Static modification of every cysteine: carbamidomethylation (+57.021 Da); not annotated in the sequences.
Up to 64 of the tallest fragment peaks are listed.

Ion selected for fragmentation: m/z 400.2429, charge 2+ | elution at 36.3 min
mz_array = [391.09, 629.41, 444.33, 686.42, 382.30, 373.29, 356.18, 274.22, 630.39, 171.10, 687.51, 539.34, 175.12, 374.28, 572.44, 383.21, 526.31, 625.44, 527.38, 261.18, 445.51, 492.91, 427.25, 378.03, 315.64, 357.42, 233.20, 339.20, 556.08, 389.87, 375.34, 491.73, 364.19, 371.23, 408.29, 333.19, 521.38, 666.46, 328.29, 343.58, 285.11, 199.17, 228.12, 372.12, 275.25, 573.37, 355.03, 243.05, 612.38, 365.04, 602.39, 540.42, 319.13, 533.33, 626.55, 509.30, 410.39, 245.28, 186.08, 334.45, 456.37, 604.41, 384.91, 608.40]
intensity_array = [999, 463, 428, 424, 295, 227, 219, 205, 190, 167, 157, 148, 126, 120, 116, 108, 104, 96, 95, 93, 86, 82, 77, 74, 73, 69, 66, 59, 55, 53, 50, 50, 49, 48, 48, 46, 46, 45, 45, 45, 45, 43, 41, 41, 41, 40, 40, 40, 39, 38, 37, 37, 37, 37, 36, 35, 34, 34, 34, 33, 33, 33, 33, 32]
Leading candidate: LGGQAVVR - 99%
PTMs: none; Monoisotopic mass: 798.4712 Da; Precursor mass error: +0.1 ppm; Explained intensity: 63%; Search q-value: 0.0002; Protein match: histidine kinase (MXAN_0712, Q1DEE3); Protein's organism: Myxococcus xanthus; Measured neutral mass: 798.471 Da; Order not shown by the fragments: none
Matched peaks: 391.09 -> precursor-H2O²⁺ | 629.41 -> y6 | 444.33 -> y4 | 686.42 -> y7 | 373.29 -> y3 | 356.18 -> b4 | 274.22 -> y2 | 630.39 -> y6 iso1 | 171.10 -> b2 | 687.51 -> y7 iso1 | 175.12 -> y1 | 572.44 -> y5 | 526.31 -> b6 | 625.44 -> b7 | 445.51 -> y4 iso1 | 339.20 -> b4-NH3 | 228.12 -> b3 | 573.37 -> y5 iso1 | 612.38 -> y6-NH3 | 626.55 -> b7 iso1 | 509.30 -> b6-NH3 | 608.40 -> b7-NH3

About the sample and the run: Source species: Myxococcus xanthus DK 1622. Sample conditions: strain: DK1622; material: colony cells from interaction zone; medium: CTT agar (1.5%); pairing: wild type with wild type (non-boundary); genotype: wild type. Digestion enzyme: trypsin. Instrument and fragmentation method: LTQ Orbitrap Velos, CID. The fragment scans are low resolution (about ±0.5 m/z).